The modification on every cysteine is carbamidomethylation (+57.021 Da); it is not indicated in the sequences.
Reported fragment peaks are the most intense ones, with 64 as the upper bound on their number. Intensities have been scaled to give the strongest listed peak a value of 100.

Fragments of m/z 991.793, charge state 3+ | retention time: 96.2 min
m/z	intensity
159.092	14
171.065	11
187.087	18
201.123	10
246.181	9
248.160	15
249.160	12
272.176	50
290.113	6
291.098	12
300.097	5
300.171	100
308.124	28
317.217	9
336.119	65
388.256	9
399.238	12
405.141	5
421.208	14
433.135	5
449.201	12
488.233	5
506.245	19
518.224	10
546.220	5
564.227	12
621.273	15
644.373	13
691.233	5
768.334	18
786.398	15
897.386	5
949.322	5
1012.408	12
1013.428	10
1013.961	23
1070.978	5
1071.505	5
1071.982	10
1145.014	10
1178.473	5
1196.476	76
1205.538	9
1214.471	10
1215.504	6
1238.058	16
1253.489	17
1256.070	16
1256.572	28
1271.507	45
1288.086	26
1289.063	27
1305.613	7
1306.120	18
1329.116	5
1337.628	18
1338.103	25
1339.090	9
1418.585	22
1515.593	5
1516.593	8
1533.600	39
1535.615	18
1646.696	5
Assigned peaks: 159.092 is imm W, 246.181 is y2, 272.176 is a2, 300.171 is b2, 317.217 is y3, 388.256 is y4, 399.238 is b3, 644.373 is y7, 786.398 is y15 2+, 1070.978 is y20 2+, 1256.070 is y24-CH4SO 2+, 1256.572 is y24-CH4SO 2+ M+1, 1288.086 is y24 2+, 1305.613 is y25-CH4SO 2+, 1306.120 is y25-CH4SO 2+ M+1, 1329.116 is y25-NH3 2+, 1337.628 is y25 2+
Best candidate: LWVTGEFDSM(ox)GYPRPEFDADQGAAAVK
Confidence: probable, 90%
Close rivals: none
Elemental formula: C133H193N33O43S; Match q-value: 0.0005; Source protein: Uncharacterized protein (THAPSDRAFT_25840, B8CG97); Neutral mass: 2972.357 Da; Residues whose order the peaks leave open: L1-W2, T4-F7, D8-Y12, P13-D20, Q21-A23, V26-K27

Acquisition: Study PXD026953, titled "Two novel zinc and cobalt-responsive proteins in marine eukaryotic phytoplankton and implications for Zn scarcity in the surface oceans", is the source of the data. Experimental condition: organism: Thalassiosira pseudonana; strain: CCMP1335; material: whole cells; treatment: cobalt added (no zinc); time: log phase; medium: EDTA-buffered trace metal seawater medium. The enzyme used for digestion was trypsin. Spectra were acquired on Q Exactive.